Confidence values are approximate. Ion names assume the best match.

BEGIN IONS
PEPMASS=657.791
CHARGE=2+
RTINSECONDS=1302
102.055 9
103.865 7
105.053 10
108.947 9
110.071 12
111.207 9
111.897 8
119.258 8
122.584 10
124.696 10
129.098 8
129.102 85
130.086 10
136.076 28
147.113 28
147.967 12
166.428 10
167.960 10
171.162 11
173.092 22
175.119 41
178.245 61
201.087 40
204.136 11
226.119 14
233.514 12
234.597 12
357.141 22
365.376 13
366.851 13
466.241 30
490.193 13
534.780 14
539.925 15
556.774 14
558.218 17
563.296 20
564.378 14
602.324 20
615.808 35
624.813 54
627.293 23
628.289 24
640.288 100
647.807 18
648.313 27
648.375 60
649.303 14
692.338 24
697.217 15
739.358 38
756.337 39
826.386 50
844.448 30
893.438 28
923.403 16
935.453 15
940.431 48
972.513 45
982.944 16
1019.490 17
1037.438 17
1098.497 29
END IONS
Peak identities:
- y4, 640.288
- y6, 826.386
- y7, 940.431
- y1, 175.119
- y5, 739.358
- y3, 466.241
- y9, 1098.497
- Y immonium, 136.076
- b4-H2O, 357.141
- b6-H2O, 558.218
- y7-NH3, 923.403
- a1, 102.055
Plausible peptides:
#1 ESGTNSVC[Propionamide]QYR (90%)
Molecular formula: C52H83N17O21S; Matched intensity: 29%; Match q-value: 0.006; Residues whose order the peaks leave open: E1-S2, G3-T4, Q9-Y10

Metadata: Sample organism: Prevotella intermedia ATCC 25611 = DSM 20706. Digested with trypsin. The mass spectrometer was Orbitrap Fusion Lumos.